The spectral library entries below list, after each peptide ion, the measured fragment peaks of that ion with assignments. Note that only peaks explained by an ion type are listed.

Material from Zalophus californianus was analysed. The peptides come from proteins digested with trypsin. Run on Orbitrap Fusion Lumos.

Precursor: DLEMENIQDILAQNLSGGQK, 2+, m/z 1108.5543
- 200.1396 : 0.14 "NI-CO internal"
- 201.1231 : 0.65 "a2"
- 228.1349 : 0.15 "NI internal"
- 229.1178 : 0.51 "b2"
- 243.0811 : 0.08 "EM-H2O internal"
- 261.0915 : 0.17 "EM internal"
- 315.1656 : 0.07 "y3-NH3"
- 332.1939 : 0.08 "y3"
- 339.1649 : 0.09 "ENI-H2O internal"
- 357.1772 : 0.19 "ENI internal"
- 358.1612 : 0.66 "b3"
- 375.1322 : 0.20 "MEN internal"
- 389.2140 : 0.36 "y4"
- 476.2458 : 0.54 "y5"
- 488.2141 : 0.13 "MENI internal"
- 489.2018 : 0.16 "b4"
- 618.2452 : 0.21 "b5"
- 686.3433 : 0.12 "y7-NH3"
- 703.3734 : 0.54 "y7"
- 732.2904 : 0.21 "b6"
- 814.4052 : 0.33 "y8-NH3"
- 827.3594 : 0.12 "b7-H2O"
- 828.3583 : 0.12 "b7-H2O isotope"
- 831.4300 : 0.41 "y8"
- 845.3722 : 0.33 "b7"
- 902.4669 : 1.00 "y9"
- 1015.5507 : 0.66 "y10"
- 1128.6361 : 0.21 "y11"
- 1243.6554 : 0.43 "y12"
- 1354.6948 : 0.35 "y13-NH3"
- 1371.7197 : 0.49 "y13"
- 1484.7960 : 0.16 "y14"
- 1598.8416 : 0.21 "y15"
Posterior probability: 99%

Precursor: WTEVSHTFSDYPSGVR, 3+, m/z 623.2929
- 159.0904 : 1.00 "immonium W"
- 175.1175 : 0.77 "y1"
- 258.1469 : 0.28 "y5 2+"
- 418.2372 : 0.33 "y4"
- 515.2889 : 0.98 "y5"
- 678.3502 : 0.71 "y6"
- 782.3546 : 0.15 "y14-NH3 2+"
- 793.3701 : 0.20 "y7"
- 832.3852 : 0.12 "y15-H2O 2+"
- 880.4050 : 0.41 "y8"
- 1027.4667 : 0.47 "y9"
- 1128.5173 : 0.58 "y10"
- 1352.6084 : 0.11 "y12"
Posterior probability: 99%

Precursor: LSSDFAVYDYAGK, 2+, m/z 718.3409
- 129.1019 : 0.26 "y1-H2O"
- 130.0859 : 0.11 "y1-NH3"
- 136.0754 : 0.36 "immonium Y"
- 143.1176 : 0.06 "AV-CO internal"
- 147.1124 : 0.18 "y1"
- 157.0603 : 0.09 "SS-H2O internal"
- 171.1123 : 0.06 "AV internal"
- 173.1281 : 0.51 "a2"
- 175.0711 : 0.06 "SS internal"
- 183.1127 : 0.19 "b2-H2O"
- 186.1235 : 0.11 "y2-H2O"
- 201.1231 : 0.41 "b2"
- 203.0658 : 0.10 "SD internal"
- 204.1340 : 0.62 "y2"
- 219.1127 : 0.13 "FA internal"
- 235.1078 : 0.22 "YA internal"
- 263.1028 : 0.13 "DF internal"
- 270.1453 : 0.12 "b3-H2O"
- 272.0880 : 0.16 "SSD-H2O internal"
- 275.1718 : 0.44 "y3"
- 279.0979 : 0.14 "YD internal"
- 290.0985 : 0.22 "SSD internal"
- 318.1815 : 0.06 "FAV internal"
- 332.1233 : 0.10 "SDF-H2O internal"
- 334.1399 : 0.15 "DFA internal"
- 350.1346 : 0.29 "SDF internal"
- 378.1657 : 0.14 "VYD internal"
- 385.1715 : 0.08 "b4-H2O"
- 403.1800 : 0.15 "b4"
- 407.1561 : 0.06 "DYAG internal"
- 421.1722 : 0.21 "SDFA internal"
- 437.1658 : 0.07 "SSDF internal"
- 438.2351 : 0.60 "y4"
- 442.1627 : 0.18 "YDY internal"
- 449.2029 : 0.14 "AVYD internal"
- 553.2616 : 0.40 "y5"
- 716.3246 : 1.00 "y6"
- 815.3936 : 0.72 "y7"
- 886.4310 : 0.82 "y8"
- 1033.4967 : 0.33 "y9"
- 1148.5262 : 0.15 "y10"
- 1235.5551 : 0.34 "y11"
- 1322.5912 : 0.26 "y12"
Posterior probability: 99%

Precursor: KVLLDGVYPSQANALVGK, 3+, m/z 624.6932
- 187.1087 : 0.24 "y2-NH3"
- 204.1353 : 0.21 "y2"
- 244.1669 : 1.00 "y5 2+"
- 257.1262 : 0.05 "ANA internal"
- 272.1260 : 0.06 "DGV internal"
- 295.1425 : 0.05 "PSQ-H2O internal"
- 303.2045 : 0.12 "y3"
- 313.1525 : 0.06 "PSQ internal"
- 385.2086 : 0.08 "LDGV internal"
- 416.2892 : 0.06 "y4"
- 487.3271 : 0.05 "y5"
- 492.7804 : 0.20 "y10 2+"
- 569.2715 : 0.06 "PSQANA internal"
- 569.3699 : 0.05 "b5"
- 574.3174 : 0.06 "y11 2+"
- 601.3704 : 0.11 "y6"
- 626.3896 : 0.12 "b6"
- 672.4078 : 0.21 "y7"
- 697.4647 : 0.12 "a7"
- 725.4592 : 0.45 "b7"
- 783.4402 : 0.08 "y8-NH3"
- 800.4653 : 0.12 "y8"
- 860.5258 : 0.07 "a8"
- 887.4988 : 0.25 "y9"
- 888.5156 : 0.37 "b8"
- 966.5409 : 0.06 "y10-H2O"
- 984.5509 : 0.28 "y10"
Posterior probability: 99%